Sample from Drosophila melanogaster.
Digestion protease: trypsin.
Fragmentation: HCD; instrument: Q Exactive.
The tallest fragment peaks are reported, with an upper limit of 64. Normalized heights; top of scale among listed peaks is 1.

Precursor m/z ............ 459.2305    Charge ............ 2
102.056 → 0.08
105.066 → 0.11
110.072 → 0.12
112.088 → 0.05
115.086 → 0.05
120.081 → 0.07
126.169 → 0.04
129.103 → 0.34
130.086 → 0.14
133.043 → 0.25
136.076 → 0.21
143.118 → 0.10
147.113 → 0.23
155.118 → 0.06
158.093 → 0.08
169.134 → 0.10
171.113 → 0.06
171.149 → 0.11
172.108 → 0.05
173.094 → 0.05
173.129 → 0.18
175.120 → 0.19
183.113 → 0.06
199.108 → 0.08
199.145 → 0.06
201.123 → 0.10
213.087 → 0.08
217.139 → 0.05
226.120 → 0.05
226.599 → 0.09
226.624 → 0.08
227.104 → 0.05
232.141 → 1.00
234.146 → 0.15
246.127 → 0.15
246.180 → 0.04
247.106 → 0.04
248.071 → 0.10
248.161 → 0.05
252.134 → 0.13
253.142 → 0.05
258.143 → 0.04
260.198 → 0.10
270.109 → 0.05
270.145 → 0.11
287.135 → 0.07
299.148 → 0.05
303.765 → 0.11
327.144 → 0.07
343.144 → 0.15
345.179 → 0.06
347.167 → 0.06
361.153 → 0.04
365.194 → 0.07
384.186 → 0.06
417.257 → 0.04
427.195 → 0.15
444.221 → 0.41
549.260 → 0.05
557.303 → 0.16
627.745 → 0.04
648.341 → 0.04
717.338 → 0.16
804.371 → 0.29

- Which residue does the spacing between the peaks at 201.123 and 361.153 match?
  The step is 160.030; cysteine (C) with carbamidomethylation has residue mass 160.031 and matches it.

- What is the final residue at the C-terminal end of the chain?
  Arginine, symbol R.

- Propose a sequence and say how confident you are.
    ISC[Carbamidomethyl]LPDGR (almost certain, 99%)

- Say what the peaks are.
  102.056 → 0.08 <unassigned>
105.066 → 0.11 <unassigned>
110.072 → 0.12 <unassigned>
112.088 → 0.05 <immonium R-NH3>
115.086 → 0.05 <unassigned>
120.081 → 0.07 <unassigned>
126.169 → 0.04 <unassigned>
129.103 → 0.34 <unassigned>
130.086 → 0.14 <unassigned>
133.043 → 0.25 <immonium C(cam)>
136.076 → 0.21 <unassigned>
143.118 → 0.10 <unassigned>
147.113 → 0.23 <unassigned>
155.118 → 0.06 <unassigned>
158.093 → 0.08 <y1-NH3>
169.134 → 0.10 <unassigned>
171.113 → 0.06 <unassigned>
171.149 → 0.11 <unassigned>
172.108 → 0.05 <unassigned>
173.094 → 0.05 <unassigned>
173.129 → 0.18 <a2>
175.120 → 0.19 <y1>
183.113 → 0.06 <b2-H2O>
199.108 → 0.08 <unassigned>
199.145 → 0.06 <unassigned>
201.123 → 0.10 <b2>
213.087 → 0.08 <internal PD>
217.139 → 0.05 <unassigned>
226.120 → 0.05 <unassigned>
226.599 → 0.09 <unassigned>
226.624 → 0.08 <unassigned>
227.104 → 0.05 <unassigned>
232.141 → 1.00 <y2>
234.146 → 0.15 <unassigned>
246.127 → 0.15 <unassigned>
246.180 → 0.04 <unassigned>
247.106 → 0.04 <unassigned>
248.071 → 0.10 <internal SC[Carbamidomethyl]>
248.161 → 0.05 <unassigned>
252.134 → 0.13 <unassigned>
253.142 → 0.05 <unassigned>
258.143 → 0.04 <unassigned>
260.198 → 0.10 <unassigned>
270.109 → 0.05 <internal PDG>
270.145 → 0.11 <y5-H2O^2+>
287.135 → 0.07 <unassigned>
299.148 → 0.05 <unassigned>
303.765 → 0.11 <unassigned>
327.144 → 0.07 <unassigned>
343.144 → 0.15 <b3-H2O>
345.179 → 0.06 <unassigned>
347.167 → 0.06 <y3>
361.153 → 0.04 <b3>
365.194 → 0.07 <unassigned>
384.186 → 0.06 <unassigned>
417.257 → 0.04 <unassigned>
427.195 → 0.15 <y4-NH3>
444.221 → 0.41 <y4>
549.260 → 0.05 <unassigned>
557.303 → 0.16 <y5>
627.745 → 0.04 <unassigned>
648.341 → 0.04 <unassigned>
717.338 → 0.16 <y6>
804.371 → 0.29 <y7>

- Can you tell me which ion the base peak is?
  That peak, m/z 232.141, is y2: the last 2 residues (GR), charge 1+.

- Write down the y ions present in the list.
  y1, y2, y3, y4, y5, y6 and y7.

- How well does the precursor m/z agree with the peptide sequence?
  With a calculated m/z of 459.2291, the error comes to +3.0 ppm.